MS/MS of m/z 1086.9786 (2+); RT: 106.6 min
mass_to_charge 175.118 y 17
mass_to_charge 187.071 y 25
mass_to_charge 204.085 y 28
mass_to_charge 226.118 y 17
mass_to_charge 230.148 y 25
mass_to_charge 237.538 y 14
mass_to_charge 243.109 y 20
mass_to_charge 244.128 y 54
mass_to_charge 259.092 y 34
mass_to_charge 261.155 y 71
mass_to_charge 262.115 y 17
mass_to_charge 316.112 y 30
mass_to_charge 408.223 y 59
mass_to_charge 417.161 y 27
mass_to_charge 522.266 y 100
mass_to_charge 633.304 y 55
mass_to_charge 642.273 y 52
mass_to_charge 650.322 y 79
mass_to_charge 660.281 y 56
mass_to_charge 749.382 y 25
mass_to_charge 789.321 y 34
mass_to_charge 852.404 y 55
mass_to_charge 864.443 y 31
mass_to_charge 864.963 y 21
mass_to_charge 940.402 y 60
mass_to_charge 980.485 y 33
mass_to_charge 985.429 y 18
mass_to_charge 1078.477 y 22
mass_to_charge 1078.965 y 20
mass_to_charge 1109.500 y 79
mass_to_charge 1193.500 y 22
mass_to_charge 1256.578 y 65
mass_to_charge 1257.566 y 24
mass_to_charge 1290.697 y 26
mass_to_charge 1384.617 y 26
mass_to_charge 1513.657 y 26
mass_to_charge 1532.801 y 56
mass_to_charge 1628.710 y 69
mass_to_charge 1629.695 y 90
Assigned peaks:
187.071: b(2)
230.148: internal TK
243.109: internal QN
244.128: y(2)-NH3
261.155: y(2)
316.112: b(3)
408.223: y(3)
417.161: b(4)
522.266: y(4)
633.304: y(5)-NH3
642.273: b(6)-H2O
650.322: y(5)
660.281: b(6)
749.382: y(6)
789.321: b(7)
852.404: y(7)
985.429: y(16)-NH3^2
1078.477: parent-NH3^2
1109.500: y(9)
1193.500: b(10)
1256.578: y(10)
1384.617: y(11)
1513.657: y(12)
1628.710: y(13)
Ranked matches:
- ADETKDEQFEQCVQNFNK (very high)
PTMs: none | Formula: C91H137N25O35S | Error: -0.1 ppm | Bond coverage: 15 of 17 | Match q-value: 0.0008 | Order not shown by the fragments: A1-D2, N17-K18

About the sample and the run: Species listed for the study: Macaca mulatta and Rattus norvegicus. Sample details: material: dorsolateral prefrontal cortex; time: 25.3 years of age; age group: aged; extract: heat-stable fraction, total lysate (unenriched). Proteolysis: trypsin. Analysis was carried out on Q Exactive.